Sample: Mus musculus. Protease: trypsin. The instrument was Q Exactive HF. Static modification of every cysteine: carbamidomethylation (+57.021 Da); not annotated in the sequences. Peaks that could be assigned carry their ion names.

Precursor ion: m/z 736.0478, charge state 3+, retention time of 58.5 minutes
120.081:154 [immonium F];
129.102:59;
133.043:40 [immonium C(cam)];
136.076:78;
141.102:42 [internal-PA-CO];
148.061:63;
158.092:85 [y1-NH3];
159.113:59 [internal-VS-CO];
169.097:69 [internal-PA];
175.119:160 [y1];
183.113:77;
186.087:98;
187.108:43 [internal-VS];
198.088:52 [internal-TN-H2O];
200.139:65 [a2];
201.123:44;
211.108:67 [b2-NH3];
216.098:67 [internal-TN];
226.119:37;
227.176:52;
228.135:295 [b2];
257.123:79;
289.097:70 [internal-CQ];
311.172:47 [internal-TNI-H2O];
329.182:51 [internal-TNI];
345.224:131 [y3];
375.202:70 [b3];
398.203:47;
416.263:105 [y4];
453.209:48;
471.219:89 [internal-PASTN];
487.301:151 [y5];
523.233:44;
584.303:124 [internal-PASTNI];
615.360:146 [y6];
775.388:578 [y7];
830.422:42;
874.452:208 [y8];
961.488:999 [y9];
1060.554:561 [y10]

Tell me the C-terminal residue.
Arginine, symbol R.

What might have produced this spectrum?
LNFSTPASTNIVSVCQAAGLR
Confidence: 0.99
Not ruled out: none found

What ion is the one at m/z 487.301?
Peak m/z 487.301 -> y5: the last 5 residues (AAGLR), charge 1+.

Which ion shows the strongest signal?
The ion y9 gives the peak at m/z 961.488; it corresponds to the last 9 residues (SVCQAAGLR), charge 1+.

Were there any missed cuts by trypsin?
There are none.